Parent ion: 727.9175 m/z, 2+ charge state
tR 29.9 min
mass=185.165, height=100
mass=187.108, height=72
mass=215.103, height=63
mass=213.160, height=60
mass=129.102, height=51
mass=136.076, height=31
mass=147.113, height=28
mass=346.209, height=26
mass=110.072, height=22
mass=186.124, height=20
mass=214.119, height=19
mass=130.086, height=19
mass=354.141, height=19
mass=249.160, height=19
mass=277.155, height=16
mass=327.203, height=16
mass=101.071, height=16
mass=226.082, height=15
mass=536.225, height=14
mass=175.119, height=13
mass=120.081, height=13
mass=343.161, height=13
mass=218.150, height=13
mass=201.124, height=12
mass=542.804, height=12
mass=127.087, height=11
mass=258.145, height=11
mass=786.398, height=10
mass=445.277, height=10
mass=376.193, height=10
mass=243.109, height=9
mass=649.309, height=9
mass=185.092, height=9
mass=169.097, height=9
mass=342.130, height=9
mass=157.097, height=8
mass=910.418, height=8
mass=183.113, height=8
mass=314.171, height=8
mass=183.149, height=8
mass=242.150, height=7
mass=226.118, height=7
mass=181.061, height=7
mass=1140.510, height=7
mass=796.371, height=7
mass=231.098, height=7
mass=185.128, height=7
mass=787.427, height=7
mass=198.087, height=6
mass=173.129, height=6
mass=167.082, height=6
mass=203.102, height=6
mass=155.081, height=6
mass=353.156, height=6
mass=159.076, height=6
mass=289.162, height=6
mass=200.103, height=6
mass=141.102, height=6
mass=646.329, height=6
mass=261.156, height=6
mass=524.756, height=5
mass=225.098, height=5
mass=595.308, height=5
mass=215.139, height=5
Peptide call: VLTGPSLNDLVAQK
P(correct): 90%
PTMs: none; Chemical formula: C64H111N17O21; Calculated mass: 1453.8140 Da; Matched intensity: 36%; Bond coverage: 6 of 13; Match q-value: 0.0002; Order taken from the database: V1-L2, T3-G4, P5-L7, N8-L10, A12-Q13
Ion assignments: y1 at 147.113; y3 at 346.209; y4 at 445.277; y7 at 787.427; y10^2+ at 542.804; b2 at 213.160; y1-H2O at 129.102; y1-NH3 at 130.086; y2-NH3 at 258.145; a2 at 185.165; LND internal at 343.161; imm(Q) at 101.071
Likely co-fragmented peptide: DVVTENFLC(+57.02)SGGR [z=2] - y1 at 175.119; b2 at 215.103; y3 at 289.162; b3 at 314.171; y4 at 376.193; y5 at 536.225; y6 at 649.309; y8 at 910.418; y10 at 1140.510

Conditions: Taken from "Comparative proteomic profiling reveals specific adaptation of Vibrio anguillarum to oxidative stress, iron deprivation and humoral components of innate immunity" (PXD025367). This sample is of Vibrio anguillarum origin. The protease used was trypsin. Instrument: Q Exactive, HCD.